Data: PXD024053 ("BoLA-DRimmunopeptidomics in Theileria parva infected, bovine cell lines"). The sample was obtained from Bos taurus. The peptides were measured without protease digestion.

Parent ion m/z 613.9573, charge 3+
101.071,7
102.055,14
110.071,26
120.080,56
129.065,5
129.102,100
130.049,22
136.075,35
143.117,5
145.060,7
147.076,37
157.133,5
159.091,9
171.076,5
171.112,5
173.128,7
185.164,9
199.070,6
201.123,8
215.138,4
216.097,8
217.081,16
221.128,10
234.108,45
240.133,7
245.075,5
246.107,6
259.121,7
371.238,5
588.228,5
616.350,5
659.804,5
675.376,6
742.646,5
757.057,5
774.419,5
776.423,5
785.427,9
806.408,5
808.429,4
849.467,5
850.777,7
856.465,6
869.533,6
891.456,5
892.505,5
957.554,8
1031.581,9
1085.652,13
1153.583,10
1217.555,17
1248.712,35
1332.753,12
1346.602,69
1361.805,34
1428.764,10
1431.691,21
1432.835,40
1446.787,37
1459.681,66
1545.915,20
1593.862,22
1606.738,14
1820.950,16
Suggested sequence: KHDKYLADMDELFSQ
Probability correct: 0.99
Mods: none
Elemental formula: C81H122N20O27S
Calculated monoisotopic mass: 1838.8509 Da
Mass error: -0.5 ppm
Share of listed intensity explained: 46%
Bond coverage: 7 of 14
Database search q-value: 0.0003
Measured neutral mass: 1838.850 Da
Order taken from the database: K1-L6, D8-D10
Fragment ions: 101.07 immonium Q, 102.06 immonium E, 110.07 immonium H, 120.08 immonium F, 129.07 y1-H2O, 130.05 y1-NH3, 136.08 immonium Y, 147.08 y1, 216.10 y2-H2O, 217.08 y2-NH3, 234.11 y2, 245.08 internal-DE, 785.43 b6, 856.47 b7, 1217.56 b10, 1346.60 b11, 1431.69 a12, 1459.68 b12, 1606.74 b13